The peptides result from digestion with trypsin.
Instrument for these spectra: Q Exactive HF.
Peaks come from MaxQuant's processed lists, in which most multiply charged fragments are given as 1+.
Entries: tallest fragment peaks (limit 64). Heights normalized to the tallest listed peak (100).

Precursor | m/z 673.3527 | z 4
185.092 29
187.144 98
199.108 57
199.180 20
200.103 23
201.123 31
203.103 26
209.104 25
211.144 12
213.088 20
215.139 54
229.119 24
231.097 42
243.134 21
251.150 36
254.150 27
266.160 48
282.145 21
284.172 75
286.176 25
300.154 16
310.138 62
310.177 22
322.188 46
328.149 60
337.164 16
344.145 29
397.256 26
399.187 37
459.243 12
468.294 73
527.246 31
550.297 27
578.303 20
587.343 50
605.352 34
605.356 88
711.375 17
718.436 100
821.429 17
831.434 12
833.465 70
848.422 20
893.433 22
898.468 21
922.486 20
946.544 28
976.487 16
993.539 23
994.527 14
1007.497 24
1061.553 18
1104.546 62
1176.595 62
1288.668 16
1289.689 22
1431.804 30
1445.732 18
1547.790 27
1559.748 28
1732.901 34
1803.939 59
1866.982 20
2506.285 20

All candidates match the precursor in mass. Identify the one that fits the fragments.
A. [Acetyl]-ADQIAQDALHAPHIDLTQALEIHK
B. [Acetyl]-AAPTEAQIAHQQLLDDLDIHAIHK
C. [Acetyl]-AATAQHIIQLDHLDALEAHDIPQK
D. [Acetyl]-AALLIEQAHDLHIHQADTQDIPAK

[Acetyl]-AAPTEAQIAHQQLLDDLDIHAIHK, listed as B. Matched ions (b and y): 3 for A, 14 for B, 2 for C and 5 for D.

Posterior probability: 99%
Annotated peaks: {"y6": 718.436, "y2": 284.172, "y4": 468.294, "y7": 833.465, "y10": 1176.595, "int. PTE-H2O": 310.138, "int. PTE": 328.149, "y2-H2O": 266.160, "int. IAH": 322.188, "int. APTE": 399.187, "y5": 605.352, "int. PTEAQ": 527.246, "b2": 185.092, "int. LDD": 344.145, "y8": 946.544, "a3": 254.150, "y3": 397.256, "y11": 1289.689, "b3": 282.145, "y15++": 898.468, "y22": 2506.285, "y16": 1866.982, "y14-NH3++": 821.429, "int. AHQ": 337.164, "int. HAIH": 459.243}